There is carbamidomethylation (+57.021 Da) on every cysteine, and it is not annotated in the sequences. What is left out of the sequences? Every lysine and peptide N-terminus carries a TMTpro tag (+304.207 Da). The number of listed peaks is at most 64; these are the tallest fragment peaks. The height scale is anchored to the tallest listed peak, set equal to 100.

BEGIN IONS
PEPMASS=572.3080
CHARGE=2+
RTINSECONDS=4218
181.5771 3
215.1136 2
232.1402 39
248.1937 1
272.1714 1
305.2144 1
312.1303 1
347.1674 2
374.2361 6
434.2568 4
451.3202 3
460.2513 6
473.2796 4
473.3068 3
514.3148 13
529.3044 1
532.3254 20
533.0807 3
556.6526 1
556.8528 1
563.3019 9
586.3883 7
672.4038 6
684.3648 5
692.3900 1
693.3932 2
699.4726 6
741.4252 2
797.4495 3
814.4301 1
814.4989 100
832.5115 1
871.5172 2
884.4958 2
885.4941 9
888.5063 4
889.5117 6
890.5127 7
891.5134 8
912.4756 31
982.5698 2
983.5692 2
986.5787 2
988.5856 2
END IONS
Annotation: 232.1402 y2 +GR, 347.1674 y3 +D, 460.2513 y4 +L, 672.4038 y6 +VI, 684.3648 b3 +S(+79.97)VI, 797.4495 b4 +L, 912.4756 b5 +D, 215.1136 y2-NH3, 473.3068 b2-H3PO4, 586.3883 b3-H3PO4, 699.4726 b4-H3PO4, 814.4989 b5-H3PO4, 871.5172 b6-H3PO4, 563.3019 precursor-H2O++, 305.2144 tag ion
Best match: S(+79.97)VILDGR - 0.99
Calculated monoisotopic mass: 1142.6021 Da | Intensity explained: 66% | Cleavages seen: 4 of 6 | Taxon: Mus musculus | Stretches of unproven order: V2-I3, G6-R7

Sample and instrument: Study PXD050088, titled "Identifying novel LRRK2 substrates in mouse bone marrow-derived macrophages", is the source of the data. The material is from Mus musculus. Digestion was done with trypsin. Acquisition details: instrument Orbitrap Eclipse, fragmentation CID.